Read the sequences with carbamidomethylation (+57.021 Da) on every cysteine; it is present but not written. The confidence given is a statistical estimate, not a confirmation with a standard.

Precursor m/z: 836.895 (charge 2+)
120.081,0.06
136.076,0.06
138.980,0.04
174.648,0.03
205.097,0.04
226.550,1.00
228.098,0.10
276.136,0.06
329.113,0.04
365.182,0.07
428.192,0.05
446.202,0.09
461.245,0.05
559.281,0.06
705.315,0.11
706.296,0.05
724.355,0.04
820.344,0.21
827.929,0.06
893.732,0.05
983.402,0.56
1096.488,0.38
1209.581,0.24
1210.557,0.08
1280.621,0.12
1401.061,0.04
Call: STGFALIYDDEASQR
Estimated confidence: 99%
Mods: none
Chemical formula: C72H109N19O27
Calculated monoisotopic mass: 1671.7740 Da
Backbone bonds with an ion: 7 of 14
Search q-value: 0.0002
Order not shown by the fragments: S1-F4, D10-E11, A12-R15
Peak labels: y4 = 461.245, y6 = 705.315, y7 = 820.344, y8 = 983.402, y9 = 1096.488, y10 = 1209.581, y11 = 1280.621, b3-H2O = 228.098, b5-H2O = 446.202, b6-H2O = 559.281, int GF = 205.097, int GFA = 276.136, Imm-F = 120.081, Imm-Y = 136.076

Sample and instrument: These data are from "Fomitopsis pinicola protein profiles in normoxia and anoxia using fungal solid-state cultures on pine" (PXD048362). The sample is from Fomitopsis pinicola. Cleaved with trypsin. Mass spectrometer: Orbitrap Exploris 480.